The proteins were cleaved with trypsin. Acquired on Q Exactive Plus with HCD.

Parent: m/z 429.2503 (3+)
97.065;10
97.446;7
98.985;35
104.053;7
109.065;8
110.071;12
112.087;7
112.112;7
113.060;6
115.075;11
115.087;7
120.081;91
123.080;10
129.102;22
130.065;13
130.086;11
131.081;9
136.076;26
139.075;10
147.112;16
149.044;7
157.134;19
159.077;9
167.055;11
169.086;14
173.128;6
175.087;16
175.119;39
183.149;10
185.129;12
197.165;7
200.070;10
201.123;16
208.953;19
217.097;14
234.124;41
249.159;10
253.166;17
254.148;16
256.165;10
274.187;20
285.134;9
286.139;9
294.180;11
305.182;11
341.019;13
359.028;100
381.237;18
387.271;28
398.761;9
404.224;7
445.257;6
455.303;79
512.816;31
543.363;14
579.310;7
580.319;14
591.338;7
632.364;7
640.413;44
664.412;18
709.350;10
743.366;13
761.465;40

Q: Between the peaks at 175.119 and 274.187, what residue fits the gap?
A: They sit 99.068 apart, and that matches valine (V) (residue mass 99.068).

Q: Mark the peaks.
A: 112.087 (immonium R-NH3) | 120.081 (immonium F) | 175.119 (y1+) | 234.124 (a2+) | 254.148 (int PGV) | 274.187 (y2+) | 387.271 (y3+) | 398.761 (y7++) | 455.303 (y8++) | 512.816 (y9++) | 543.363 (y5+) | 640.413 (y6+)

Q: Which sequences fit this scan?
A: NFDLRPGVIVR, confident, 99%

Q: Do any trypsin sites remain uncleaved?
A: None were missed.

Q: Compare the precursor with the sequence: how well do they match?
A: Referenced to the computed m/z of 429.2507, the error is -0.9 ppm.

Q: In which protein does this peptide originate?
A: S-adenosylmethionine synthase isoform type-1 (Mat1a, Q91X83), residues 353 to 363 (not unique: other genes encoding it, 1).